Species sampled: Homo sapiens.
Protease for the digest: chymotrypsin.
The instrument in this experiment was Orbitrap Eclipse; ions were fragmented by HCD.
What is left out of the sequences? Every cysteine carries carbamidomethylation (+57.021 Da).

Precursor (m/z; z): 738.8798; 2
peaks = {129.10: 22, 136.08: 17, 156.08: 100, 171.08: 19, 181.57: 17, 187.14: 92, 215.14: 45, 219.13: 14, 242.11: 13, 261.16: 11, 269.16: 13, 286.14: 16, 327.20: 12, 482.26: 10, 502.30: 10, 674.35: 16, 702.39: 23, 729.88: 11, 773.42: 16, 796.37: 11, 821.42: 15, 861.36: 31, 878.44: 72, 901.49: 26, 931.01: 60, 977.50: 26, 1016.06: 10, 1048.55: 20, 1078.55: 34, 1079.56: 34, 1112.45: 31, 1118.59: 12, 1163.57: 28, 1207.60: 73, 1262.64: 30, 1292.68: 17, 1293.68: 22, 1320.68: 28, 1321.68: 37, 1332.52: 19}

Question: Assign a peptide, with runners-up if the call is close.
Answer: TIVDAVGFGDQINK
Estimated confidence: highly likely
Could also be: n/a

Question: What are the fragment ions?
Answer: 129.10 y1-H2O | 187.14 a2 | 215.14 b2 | 261.16 y2 | 286.14 int VDA | 482.26 b5-H2O | 502.30 y4 | 674.35 y6 | 729.88 precursor-H2O^2 | 821.42 y7 | 878.44 y8 | 977.50 y9 | 1048.55 y10 | 1163.57 y11 | 1262.64 y12

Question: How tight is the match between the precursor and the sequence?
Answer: By calculation the m/z is 738.8883, which means an error of -11.5 ppm.